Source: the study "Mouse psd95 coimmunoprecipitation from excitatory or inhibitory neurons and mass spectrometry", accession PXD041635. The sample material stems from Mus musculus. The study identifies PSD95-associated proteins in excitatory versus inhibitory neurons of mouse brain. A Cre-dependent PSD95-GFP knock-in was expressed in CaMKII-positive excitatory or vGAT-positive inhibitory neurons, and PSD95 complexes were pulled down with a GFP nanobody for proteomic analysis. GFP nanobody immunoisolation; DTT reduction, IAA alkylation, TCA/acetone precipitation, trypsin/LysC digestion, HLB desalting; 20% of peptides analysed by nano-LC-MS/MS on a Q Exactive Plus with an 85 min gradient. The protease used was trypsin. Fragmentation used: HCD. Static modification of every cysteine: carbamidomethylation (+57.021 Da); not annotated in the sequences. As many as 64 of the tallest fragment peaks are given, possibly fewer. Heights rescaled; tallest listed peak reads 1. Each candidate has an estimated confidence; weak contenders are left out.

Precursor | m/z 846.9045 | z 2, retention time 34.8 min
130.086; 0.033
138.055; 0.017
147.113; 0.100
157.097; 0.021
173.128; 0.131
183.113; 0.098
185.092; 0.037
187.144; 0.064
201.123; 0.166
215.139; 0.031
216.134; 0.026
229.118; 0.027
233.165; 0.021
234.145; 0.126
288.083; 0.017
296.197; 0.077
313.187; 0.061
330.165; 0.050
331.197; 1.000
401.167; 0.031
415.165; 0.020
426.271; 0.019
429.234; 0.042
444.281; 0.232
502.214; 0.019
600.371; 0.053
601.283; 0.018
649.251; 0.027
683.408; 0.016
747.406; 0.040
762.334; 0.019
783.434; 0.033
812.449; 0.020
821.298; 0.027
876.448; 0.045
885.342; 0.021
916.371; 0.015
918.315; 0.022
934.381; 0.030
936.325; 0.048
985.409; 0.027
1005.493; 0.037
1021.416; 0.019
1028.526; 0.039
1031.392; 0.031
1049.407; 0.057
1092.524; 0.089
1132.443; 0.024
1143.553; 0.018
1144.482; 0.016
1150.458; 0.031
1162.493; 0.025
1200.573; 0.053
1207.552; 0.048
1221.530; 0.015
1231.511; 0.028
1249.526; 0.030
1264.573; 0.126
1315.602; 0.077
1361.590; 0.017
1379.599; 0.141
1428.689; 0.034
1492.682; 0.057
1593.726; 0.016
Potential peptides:
* VTLDGDSEEM[Oxidation]GVIPSK [99%]
Monoisotopic mass: 1691.7924 Da | Error: +1.2 ppm | Explained intensity: 88% | Backbone bonds with an ion: 15 of 15 | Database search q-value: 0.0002 | From protein: Disks large homolog 2 (Dlg2, Q91XM9) | Residues: 584-599 | Taxon: Mus musculus | Order taken from the database: none
Marked peaks:
331.197	y(3)
444.281	y(4)
201.123	b(2)
1379.599	y(13)
173.128	a(2)
234.145	y(2)
1264.573	y(12)
147.113	y(1)
183.113	b(2)-H2O
1092.524	y(10)
296.197	b(3)-H2O
1315.602	y(13)-CH4SO
187.144	int(TL-CO)
313.187	y(3)-H2O
1492.682	y(14)
1200.573	y(12)-CH4SO
600.371	y(6)
330.165	int(TLD)
1207.552	y(11)
876.448	y(8)
429.234	b(4)
747.406	y(7)
1028.526	y(10)-CH4SO
1005.493	y(9)
185.092	int(PS)
1428.689	y(14)-CH4SO
130.086	y(1)-NH3
1150.458	b(11)
215.139	int(TL)
401.167	int(LDGD)
1249.526	b(12)
1231.511	b(12)-H2O
229.118	int(LD)
216.134	y(2)-H2O
1132.443	b(11)-H2O
157.097	int(GV)
812.449	y(8)-CH4SO
426.271	y(4)-H2O
1143.553	y(11)-CH4SO
601.283	b(6)
1361.590	y(13)-H2O
288.083	int(DGD)
683.408	y(7)-CH4SO
1593.726	y(15)
1221.530	a(12)